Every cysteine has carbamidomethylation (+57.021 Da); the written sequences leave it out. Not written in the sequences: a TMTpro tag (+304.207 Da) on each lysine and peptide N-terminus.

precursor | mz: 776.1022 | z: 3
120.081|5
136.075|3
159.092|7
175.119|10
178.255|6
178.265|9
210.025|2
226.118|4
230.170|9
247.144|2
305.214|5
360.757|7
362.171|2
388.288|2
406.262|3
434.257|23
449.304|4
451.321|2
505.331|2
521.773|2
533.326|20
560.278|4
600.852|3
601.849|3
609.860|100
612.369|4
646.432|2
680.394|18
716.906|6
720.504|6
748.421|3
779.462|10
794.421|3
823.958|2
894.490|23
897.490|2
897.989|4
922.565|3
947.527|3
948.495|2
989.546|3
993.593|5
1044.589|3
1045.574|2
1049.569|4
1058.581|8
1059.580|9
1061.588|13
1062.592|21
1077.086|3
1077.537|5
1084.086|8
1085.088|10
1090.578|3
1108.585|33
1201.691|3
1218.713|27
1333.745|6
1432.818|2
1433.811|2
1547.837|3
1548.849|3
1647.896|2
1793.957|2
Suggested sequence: EVFVDVDPQASDKLR - very strong
Elemental formula: C91[13C]14H170N22[15N]4O32 | Monoisotopic mass: 2325.2826 Da | Mass error: +1.0 ppm | Bonds covered: 11 of 14 | Source protein: Protein arginine methyltransferase NDUFAF7, mitochondrial (Ndufaf7, Q9CWG8) | Species: Mus musculus | Measured neutral mass: 2325.285 Da
Ions assigned: F immonium = 120.08, y1 = 175.12, int. PQ = 226.12, int. VF = 247.14, intact tag = 305.21, y3²⁺ = 360.76, int. FVD = 362.17, a1 = 406.26, b1 = 434.26, a2 = 505.33, b2 = 533.33, y8-H2O²⁺ = 600.85, y8²⁺ = 609.86, b3 = 680.39, y10²⁺ = 716.91, y3 = 720.50, b4 = 779.46, y12²⁺ = 823.96, b5 = 894.49, y13²⁺ = 897.49, y13²⁺ 13C = 897.99, y5 = 922.57, y6 = 993.59, b7-H2O = 1090.58, b7 = 1108.59, y8-NH3 = 1201.69, y8 = 1218.71, y9 = 1333.75, y10 = 1432.82, y10 13C = 1433.81, y11 = 1547.84, y11 13C = 1548.85

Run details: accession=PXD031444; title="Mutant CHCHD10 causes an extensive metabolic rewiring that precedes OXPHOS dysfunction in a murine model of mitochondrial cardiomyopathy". The sample was sourced from Mus musculus. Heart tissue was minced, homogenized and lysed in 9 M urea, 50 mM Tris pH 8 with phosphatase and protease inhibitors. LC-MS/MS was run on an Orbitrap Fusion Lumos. Recorded for this sample: material: heart. Proteins were digested with trypsin. Measured on Orbitrap Fusion Lumos (HCD).